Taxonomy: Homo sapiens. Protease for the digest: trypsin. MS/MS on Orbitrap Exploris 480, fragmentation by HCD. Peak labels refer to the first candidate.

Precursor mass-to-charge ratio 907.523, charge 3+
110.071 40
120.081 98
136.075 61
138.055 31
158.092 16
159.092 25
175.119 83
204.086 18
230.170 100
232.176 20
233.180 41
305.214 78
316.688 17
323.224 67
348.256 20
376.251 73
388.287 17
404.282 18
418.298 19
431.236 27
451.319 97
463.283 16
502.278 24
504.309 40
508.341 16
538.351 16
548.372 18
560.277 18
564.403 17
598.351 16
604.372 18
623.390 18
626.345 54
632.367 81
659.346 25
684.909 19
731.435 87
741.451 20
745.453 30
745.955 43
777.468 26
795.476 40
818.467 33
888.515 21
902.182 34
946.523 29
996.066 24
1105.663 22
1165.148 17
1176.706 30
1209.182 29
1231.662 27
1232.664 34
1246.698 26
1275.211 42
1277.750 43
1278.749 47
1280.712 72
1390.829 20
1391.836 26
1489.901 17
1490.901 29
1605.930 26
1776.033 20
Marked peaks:
158.092,y1-NH3
175.119,y1
305.214,cleaved tag
348.256,a1
376.251,b1
431.236,y4
504.309,b2
604.372,a3
632.367,b3
731.435,b4
745.453,y11(2+)
745.955,y11(2+)+i
818.467,b5
946.523,b6
1105.663,y7
1176.706,y8
1231.662,b9
1232.664,b9+i
1277.750,y9
1278.749,y9+i
1390.829,y10
1391.836,y10+i
1489.901,y11
1490.901,y11+i
Sequence: [TMTpro]-AQQVSQGLDVLTAK[TMTpro]VE[Methyl]NAAR (prob. 55%)
Precursor neutral mass: 2719.547 Da